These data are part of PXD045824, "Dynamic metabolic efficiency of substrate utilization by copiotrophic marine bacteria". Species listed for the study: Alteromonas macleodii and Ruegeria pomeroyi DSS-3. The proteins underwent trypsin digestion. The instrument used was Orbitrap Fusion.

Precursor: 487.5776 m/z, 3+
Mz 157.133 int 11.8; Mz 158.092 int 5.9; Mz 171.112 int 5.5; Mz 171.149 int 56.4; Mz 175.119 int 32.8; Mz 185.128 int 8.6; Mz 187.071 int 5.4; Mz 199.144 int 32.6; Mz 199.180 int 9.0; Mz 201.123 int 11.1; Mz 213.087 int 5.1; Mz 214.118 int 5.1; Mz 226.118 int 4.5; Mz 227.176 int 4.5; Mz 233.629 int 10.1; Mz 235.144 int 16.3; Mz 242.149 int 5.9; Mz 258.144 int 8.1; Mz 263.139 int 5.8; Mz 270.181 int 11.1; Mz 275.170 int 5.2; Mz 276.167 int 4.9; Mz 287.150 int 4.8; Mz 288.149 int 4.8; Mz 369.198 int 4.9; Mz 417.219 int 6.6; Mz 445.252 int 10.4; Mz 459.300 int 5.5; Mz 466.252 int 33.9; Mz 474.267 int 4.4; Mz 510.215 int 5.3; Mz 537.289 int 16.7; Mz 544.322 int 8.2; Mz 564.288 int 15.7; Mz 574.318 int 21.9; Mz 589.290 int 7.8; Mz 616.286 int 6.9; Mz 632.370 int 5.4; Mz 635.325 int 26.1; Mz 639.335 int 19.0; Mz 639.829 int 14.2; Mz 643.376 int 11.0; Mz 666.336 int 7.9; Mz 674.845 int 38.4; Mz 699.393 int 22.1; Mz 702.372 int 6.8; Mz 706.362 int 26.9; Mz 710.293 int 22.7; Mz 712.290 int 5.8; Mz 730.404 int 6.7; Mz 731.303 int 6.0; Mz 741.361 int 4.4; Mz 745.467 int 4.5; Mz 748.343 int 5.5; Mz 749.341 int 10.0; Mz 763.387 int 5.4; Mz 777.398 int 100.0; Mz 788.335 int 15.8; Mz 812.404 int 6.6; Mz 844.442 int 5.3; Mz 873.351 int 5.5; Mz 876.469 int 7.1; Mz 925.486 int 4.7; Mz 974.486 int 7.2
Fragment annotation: 275.17 -> y2+; 574.32 -> y5+; 730.40 -> y7+; 974.49 -> y9+; 288.15 -> b2+; 616.29 -> b5+; 731.30 -> b6+; 788.34 -> b7+; 258.14 -> y2-NH3+
What it could be: {"MRQAEDGVDALQK": "90%"}
Modifications: none; Theoretical neutral mass: 1459.7089 Da; Error: +1.4 ppm; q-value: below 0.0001; From protein: Cell division protein FtsZ (ftsZ, Q5LU54); Position in protein: 147-159; Neutral mass: 1459.711 Da; Order taken from the database: M1-R2, Q3-A4, D9-L11, Q12-K13
Likely co-fragmented peptide: IAFRPNPEAPGHR (3+), giving 175.12 -> y1+; 185.13 -> b2+; 369.20 -> y3+; 466.25 -> y4+; 537.29 -> y5+; 699.39 -> b6+; 763.39 -> y7+; 925.49 -> b8+